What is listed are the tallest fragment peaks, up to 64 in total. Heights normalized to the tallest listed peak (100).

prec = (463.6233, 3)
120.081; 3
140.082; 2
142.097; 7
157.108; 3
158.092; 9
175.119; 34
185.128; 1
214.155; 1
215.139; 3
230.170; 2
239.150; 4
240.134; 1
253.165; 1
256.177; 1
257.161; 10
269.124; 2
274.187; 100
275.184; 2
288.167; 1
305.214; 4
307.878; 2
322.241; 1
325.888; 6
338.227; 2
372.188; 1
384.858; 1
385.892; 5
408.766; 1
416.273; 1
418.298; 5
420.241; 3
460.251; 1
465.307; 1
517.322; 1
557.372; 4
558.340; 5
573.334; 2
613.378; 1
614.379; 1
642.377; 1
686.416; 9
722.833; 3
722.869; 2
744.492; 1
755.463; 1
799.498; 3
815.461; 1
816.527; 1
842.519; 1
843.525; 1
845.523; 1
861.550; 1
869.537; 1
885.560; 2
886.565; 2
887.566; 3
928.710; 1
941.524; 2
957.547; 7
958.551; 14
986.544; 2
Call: (+304.21)-LREIIADVR
Estimated probability: 0.99
Modifications: a TMTpro tag on the N-terminus
Formula: C55[13C]7H110N16[15N]2O17
Monoisotopic mass: 1387.8472 Da
Precursor mass error: +0.6 ppm
Share of listed intensity explained: 66%
Cleavages seen: 7 of 8
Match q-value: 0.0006
From protein: Kinase D-interacting substrate of 220 kDa (Kidins220, Q9EQG6)
Protein positions: 1058-1066
Order not fixed by the main ion series: A6-D7
Marked peaks: 157.108: y1-18; 158.092: y1-17; 175.119: y1; 185.128: int(IA); 256.177: y2-18; 257.161: y2-17; 274.187: y2; 305.214: whole tag; 372.188: y3-17; 408.766: b4^2+; 418.298: b1; 460.251: y4; 465.307: b5^2+; 557.372: b2-17; 558.340: b7^2+; 573.334: y5; 686.416: y6; 799.498: b4-17; 815.461: y7; 816.527: b4

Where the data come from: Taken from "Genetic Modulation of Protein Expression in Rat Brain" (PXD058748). The sample was obtained from Rattus norvegicus. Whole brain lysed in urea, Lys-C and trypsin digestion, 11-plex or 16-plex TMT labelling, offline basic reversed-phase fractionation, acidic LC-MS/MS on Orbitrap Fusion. Conditions of this sample: material: whole brain. Digestion enzyme: trypsin. The instrument was Orbitrap Fusion, and the fragmentation method was HCD.